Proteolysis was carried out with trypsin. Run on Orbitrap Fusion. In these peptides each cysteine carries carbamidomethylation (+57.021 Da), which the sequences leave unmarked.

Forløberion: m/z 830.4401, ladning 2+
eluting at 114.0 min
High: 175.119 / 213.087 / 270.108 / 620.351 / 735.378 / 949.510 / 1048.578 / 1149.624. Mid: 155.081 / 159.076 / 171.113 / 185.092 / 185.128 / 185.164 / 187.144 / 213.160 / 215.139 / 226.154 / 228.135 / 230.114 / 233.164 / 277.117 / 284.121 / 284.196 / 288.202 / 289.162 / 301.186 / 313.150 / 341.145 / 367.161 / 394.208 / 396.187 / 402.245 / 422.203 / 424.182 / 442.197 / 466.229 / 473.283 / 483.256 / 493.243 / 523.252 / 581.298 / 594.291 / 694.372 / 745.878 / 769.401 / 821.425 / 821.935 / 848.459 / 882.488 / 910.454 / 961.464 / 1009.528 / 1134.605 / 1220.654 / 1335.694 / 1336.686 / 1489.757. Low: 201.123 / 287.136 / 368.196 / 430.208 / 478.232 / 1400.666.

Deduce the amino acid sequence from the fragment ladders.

The neutral mass is 1658.866 Da for the 2+ precursor at m/z 830.4401.

y ions, from the C-terminus, starting at water plus a proton (19.018):
y1 175.119: +156.101 = R
y2 289.162: +114.043 = N
y3 402.245: +113.083 = L/I
y4 473.283: +71.038 = A
y5 620.351: +147.068 = F
y6 735.378: +115.027 = D
y7 848.459: +113.081 = L/I
y8 949.510: +101.051 = T
y9 1048.578: +99.068 = V
y10 1149.624: +101.046 = T
y11 1220.654: +71.030 = A
y12 1335.694: +115.040 = D
y14 1489.757: +154.063 = possibly G + P
Step from the final y ion to the whole peptide (MH+): 170.12 = possibly A + V, or G + L/I

Reading the b ions from the N-terminus, with a proton (1.007) as the start:
b2 171.113: +170.106 = possibly A + V, or G + L/I
b3 228.135: +57.022 = G

From b 228.135, y 1335.694 and the neutral mass: 97.05 = P

That gives <170.106>GPDATVTLDFALNR; these steps do not settle the rest. Read L as L or I.

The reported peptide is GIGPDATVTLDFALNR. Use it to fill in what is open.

170.106: GI, 170.106 by calculation
The peptide's calculated mass is 1658.863 Da.

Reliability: 0.99
Explained peaks:
- 175.12: y1 +R
- 289.16: y2 +N
- 402.25: y3 +L
- 473.28: y4 +A
- 620.35: y5 +F
- 735.38: y6 +D
- 848.46: y7 +L
- 949.51: y8 +T
- 1048.58: y9 +V
- 1149.62: y10 +T
- 1220.65: y11 +A
- 1335.69: y12 +D
- 1489.76: y14 +GP
- 171.11: b2 +GI
- 228.14: b3 +G
- 422.20: b5-H2O
- 493.24: b6-H2O
- 594.29: b7-H2O
- 821.43: prec-H2O^2
- 155.08: internal-GP
- 185.09: internal-PD-CO
- 185.13: internal-AL
- 187.14: internal-TL-CO
- 201.12: internal-TV
- 213.09: internal-PD
- 215.14: internal-TL
- 270.11: internal-GPD
- 341.15: internal-GPDA
- 1336.69: y12 isotope